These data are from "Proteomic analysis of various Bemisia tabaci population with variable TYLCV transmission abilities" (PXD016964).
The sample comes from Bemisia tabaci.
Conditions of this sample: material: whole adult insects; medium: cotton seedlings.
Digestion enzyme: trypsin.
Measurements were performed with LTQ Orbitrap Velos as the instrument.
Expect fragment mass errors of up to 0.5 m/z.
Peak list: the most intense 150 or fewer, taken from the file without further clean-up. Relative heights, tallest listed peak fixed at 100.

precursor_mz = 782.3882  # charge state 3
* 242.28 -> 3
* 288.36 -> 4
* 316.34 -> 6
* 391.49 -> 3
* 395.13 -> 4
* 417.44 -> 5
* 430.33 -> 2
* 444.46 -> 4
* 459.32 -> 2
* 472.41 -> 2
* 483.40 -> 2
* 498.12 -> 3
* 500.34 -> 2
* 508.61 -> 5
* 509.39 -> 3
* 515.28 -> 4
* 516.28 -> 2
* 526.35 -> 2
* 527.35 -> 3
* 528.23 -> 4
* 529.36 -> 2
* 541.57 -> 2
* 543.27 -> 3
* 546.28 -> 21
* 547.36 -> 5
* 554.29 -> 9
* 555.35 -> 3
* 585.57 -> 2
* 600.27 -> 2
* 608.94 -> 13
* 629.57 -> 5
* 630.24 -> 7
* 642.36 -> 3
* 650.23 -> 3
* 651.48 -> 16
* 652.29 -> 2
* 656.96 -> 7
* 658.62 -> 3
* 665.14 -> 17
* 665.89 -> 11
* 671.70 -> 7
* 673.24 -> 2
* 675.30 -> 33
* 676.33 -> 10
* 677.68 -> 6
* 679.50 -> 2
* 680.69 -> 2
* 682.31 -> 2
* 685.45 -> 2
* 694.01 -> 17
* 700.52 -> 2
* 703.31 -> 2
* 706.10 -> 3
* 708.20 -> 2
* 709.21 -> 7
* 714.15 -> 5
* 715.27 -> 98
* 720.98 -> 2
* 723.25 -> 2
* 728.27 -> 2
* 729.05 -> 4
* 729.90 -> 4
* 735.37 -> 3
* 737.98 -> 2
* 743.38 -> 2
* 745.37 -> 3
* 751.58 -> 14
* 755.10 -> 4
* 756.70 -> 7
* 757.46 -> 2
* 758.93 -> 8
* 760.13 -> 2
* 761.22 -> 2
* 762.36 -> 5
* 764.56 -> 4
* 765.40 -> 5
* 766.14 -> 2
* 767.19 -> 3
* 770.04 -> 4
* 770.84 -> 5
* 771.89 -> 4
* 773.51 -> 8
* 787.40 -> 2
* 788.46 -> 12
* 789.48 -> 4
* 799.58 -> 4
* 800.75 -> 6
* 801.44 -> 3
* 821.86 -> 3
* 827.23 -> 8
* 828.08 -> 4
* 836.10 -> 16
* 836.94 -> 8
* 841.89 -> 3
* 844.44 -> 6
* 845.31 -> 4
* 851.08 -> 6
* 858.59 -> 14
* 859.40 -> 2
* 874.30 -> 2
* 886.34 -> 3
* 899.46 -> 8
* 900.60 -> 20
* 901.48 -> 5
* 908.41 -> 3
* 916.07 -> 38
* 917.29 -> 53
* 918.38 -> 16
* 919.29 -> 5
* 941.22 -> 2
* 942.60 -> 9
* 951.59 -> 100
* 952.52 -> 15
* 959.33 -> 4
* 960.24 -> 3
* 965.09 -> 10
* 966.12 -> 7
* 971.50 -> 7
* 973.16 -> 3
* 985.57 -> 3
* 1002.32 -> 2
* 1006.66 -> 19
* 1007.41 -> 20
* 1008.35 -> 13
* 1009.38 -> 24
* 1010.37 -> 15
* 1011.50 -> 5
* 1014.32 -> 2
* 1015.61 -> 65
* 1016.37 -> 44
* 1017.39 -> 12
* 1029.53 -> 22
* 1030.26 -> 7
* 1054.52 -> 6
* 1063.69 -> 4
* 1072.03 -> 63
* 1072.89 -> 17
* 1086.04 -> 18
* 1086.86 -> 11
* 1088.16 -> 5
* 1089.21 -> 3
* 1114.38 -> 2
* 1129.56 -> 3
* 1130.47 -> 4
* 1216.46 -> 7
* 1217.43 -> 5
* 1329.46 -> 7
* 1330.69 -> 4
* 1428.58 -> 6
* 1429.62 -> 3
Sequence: AMLQADDVDEKIVELEEELR [99%]
Monoisotopic mass: 2344.1468 Da
Cleavages seen: 18 of 19
Protein's organism: Bemisia tabaci
Measured neutral mass: 2344.143 Da
Order not fixed by the main ion series: E10-K11
Interpreted peaks: 951.59 -> y16++, 715.27 -> b13++ or y18+++, 1015.61 -> y17++, 1072.03 -> y18++, 917.29 -> y7, 916.07 -> y15++, 675.30 -> y5, 1029.53 -> b18++, 546.28 -> y4, 900.60 -> b16++, 1006.66 -> y17-H2O++, 1086.04 -> b19++, 665.14 -> b12++, 694.01 -> y11++, 918.38 -> y7 isotope, 836.10 -> b15++, 751.58 -> y12++, 858.59 -> y14++, 608.94 -> b11++, 788.46 -> y6, 676.33 -> y5 isotope, 965.09 -> b17++, 942.60 -> y16-H2O++, 899.46 -> y7-H2O, 758.93 -> y19+++, 1216.46 -> b11, 630.24 -> b6, 844.44 -> b8, 1428.58 -> b13, 547.36 -> y4 isotope, 1217.43 -> b11 isotope, 959.33 -> b9, 789.48 -> y6 isotope, 515.28 -> b5, 1129.56 -> y9, 960.24 -> b9 isotope, 745.37 -> b7, 1429.62 -> b13 isotope